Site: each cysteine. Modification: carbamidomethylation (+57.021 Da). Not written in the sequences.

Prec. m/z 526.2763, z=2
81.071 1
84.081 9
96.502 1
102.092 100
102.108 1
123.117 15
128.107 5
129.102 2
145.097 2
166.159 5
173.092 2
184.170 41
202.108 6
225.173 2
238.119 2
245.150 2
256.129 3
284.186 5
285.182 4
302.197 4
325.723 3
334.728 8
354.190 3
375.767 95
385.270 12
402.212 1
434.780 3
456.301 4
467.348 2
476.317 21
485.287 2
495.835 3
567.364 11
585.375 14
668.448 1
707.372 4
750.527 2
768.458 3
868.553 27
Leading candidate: ATTAPAFSASK
Match probability: 60%
Measured neutral mass: 1050.538 Da
Explained peaks: 707.372 y7 | 354.190 y7^2 | 173.092 b2 | 129.102 y1-H2O | 256.129 b3-H2O | 145.097 a2 | 84.081 Imm-K-NH3

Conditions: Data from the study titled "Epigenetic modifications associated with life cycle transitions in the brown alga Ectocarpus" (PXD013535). Sample: Ectocarpus siliculosus. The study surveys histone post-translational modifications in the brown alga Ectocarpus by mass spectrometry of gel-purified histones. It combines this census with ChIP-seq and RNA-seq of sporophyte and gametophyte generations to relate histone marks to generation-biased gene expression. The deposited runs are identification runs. Sample conditions: strain: Ec32; material: histones from isolated nuclei; extract: acid-extracted histones, SDS-PAGE gel band, protease digest. The protease here was trypsin. Instrument: Q Exactive HF-X; fragmentation: HCD.